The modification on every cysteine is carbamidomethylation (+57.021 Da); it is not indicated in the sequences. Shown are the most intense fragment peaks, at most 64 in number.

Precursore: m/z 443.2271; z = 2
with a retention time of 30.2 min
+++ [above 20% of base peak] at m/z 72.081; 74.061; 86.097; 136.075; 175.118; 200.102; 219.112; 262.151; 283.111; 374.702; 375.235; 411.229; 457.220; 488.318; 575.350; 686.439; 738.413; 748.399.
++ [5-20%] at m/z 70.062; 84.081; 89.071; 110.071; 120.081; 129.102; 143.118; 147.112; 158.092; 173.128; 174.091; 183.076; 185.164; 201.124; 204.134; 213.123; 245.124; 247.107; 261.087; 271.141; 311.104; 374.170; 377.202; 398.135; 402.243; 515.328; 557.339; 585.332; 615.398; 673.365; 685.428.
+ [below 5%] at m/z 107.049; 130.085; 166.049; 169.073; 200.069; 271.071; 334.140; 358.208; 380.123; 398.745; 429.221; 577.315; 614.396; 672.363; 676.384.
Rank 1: M[+15.9949]YSLLSR, 0.99
PTMs: oxidation on M1 | Chemical formula: C38H64N10O12S | Mass error: -3.3 ppm | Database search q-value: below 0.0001 | From protein: Cullin-1 (SMACR_07196, A0A8S8ZRM1) | Location: 323-329 | Organism: Sordaria macrospora
Peaks accounted for:
mz,ion
86.10,imm. L/I
136.08,imm. Y
158.09,y1-NH3
173.13,int(SL-CO)
175.12,y1
201.12,int(SL)
245.12,y2-NH3
247.11,b2-CH4SO
262.15,y2
283.11,a2
311.10,b2
334.14,b3-CH4SO
358.21,y3-NH3
375.24,y3
380.12,b3-H2O
398.14,b3
411.23,precursor-CH4SO^2+
488.32,y4
557.34,y5-H2O
575.35,y5
738.41,y6
Probably co-isolated: HVGYPVVTVTEK [z=3] - y1 147.11, y3 377.20, b4 457.22, y5 577.32, y6 676.38

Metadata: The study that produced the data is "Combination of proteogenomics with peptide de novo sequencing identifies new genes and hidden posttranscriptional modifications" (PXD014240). Source organism: Sordaria macrospora. Sample details: strain: R19027 (wild type); genotype: wild type; genome: PRJNA391581; material: mycelium; time: 7 days; medium: BMM liquid medium; method: trypsin digestion, pH 8. The proteins underwent trypsin digestion.